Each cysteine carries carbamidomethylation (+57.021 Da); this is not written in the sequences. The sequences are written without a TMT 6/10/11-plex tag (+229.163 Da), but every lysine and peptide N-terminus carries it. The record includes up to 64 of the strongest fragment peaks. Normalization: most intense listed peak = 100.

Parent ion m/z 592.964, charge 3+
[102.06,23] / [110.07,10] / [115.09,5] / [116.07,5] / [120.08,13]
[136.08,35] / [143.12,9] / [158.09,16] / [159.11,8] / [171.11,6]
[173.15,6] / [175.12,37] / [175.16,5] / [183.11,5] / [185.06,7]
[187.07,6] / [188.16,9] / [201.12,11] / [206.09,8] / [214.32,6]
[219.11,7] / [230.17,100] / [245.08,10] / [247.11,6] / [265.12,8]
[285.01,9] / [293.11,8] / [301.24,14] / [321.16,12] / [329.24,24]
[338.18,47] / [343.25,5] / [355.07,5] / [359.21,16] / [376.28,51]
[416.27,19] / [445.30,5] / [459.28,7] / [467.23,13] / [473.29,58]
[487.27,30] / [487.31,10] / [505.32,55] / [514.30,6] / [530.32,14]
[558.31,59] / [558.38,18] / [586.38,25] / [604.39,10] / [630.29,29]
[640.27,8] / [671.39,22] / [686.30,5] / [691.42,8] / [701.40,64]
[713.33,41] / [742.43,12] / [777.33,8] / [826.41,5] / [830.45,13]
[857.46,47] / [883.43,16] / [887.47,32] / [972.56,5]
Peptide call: VSGLDEGLM[Oxidation]YEYR
Confidence: high
Formula: C75[13C]4H122N17[15N]O26S
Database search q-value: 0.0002
Protein's organism: Mus musculus
Neutral mass: 1775.870 Da
Residues the ladder does not order: none
Peak assignments: y1 +R = 175.12, y2 +Y = 338.18, y3 +E = 467.23, y4 +Y = 630.29, y5 +M[Oxidation] = 777.33, b1 +V = 329.24, b2 +S = 416.27, b3 +G = 473.29, b4 +L = 586.38, b5 +D = 701.40, b6 +E = 830.45, b7 +G = 887.47, y1-NH3 = 158.09, y2-NH3 = 321.16, y5-CH4SO = 713.33, y6-CH4SO = 826.41, y7-CH4SO = 883.43, a1 = 301.24, a3 = 445.30, a4 = 558.38, Imm-E = 102.06, Imm-Y = 136.08, cleaved tag = 230.17

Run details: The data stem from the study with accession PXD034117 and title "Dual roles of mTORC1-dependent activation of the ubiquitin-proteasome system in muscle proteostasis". organism=Mus musculus. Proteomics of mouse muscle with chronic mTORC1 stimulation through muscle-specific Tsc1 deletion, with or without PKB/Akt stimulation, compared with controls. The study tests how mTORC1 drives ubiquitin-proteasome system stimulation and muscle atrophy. The peptides result from digestion with trypsin. Acquisition was done on Q Exactive HF.